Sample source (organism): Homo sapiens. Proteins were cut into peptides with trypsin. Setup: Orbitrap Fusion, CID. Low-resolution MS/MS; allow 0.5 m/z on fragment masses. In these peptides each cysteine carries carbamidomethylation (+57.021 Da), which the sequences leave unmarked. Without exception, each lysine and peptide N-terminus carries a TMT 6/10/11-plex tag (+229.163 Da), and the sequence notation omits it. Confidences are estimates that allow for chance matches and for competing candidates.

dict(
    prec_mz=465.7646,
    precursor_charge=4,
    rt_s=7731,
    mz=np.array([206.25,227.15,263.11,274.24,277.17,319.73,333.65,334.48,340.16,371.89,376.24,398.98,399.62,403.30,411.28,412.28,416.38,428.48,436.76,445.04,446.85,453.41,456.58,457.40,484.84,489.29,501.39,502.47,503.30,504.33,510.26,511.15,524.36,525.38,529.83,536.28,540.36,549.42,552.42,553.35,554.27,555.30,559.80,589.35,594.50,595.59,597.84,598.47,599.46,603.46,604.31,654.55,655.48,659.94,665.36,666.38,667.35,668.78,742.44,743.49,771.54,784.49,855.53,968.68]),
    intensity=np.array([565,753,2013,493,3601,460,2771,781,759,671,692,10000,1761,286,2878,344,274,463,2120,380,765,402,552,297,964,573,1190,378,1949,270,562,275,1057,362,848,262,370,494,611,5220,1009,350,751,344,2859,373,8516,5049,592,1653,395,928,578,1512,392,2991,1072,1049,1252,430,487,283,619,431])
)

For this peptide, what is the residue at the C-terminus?
Arginine, written R.

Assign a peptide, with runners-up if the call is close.
EGHLPEILSMIHVR
How sure: confident, 99%
Runners-up: none in contention

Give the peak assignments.
y2+	274.24
b3++	277.17
b4++	333.65
y10+++	398.98
y3+	411.28
y3+ isotope	412.28
b2+	416.38
y7++	428.48
y11+++	436.76
y8++	484.84
y13+++	501.39
b7++	503.30
y4+	524.36
b12+++	529.83
y9++	549.42
b3+	553.35
b3+ isotope	554.27
b9-H2O++	594.50
y10++	597.84
b9++	603.46
y11++	654.55
b10-H2O++	659.94
b4+	666.38
b4+ isotope	667.35
b10++	668.78
y6+	742.44
y6+ isotope	743.49
y7+	855.53
y8+	968.68

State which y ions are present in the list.
y2, y3, y4, y6, y7, y8, y9, y10, y11 and y13.

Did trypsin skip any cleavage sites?
The peptide contains none.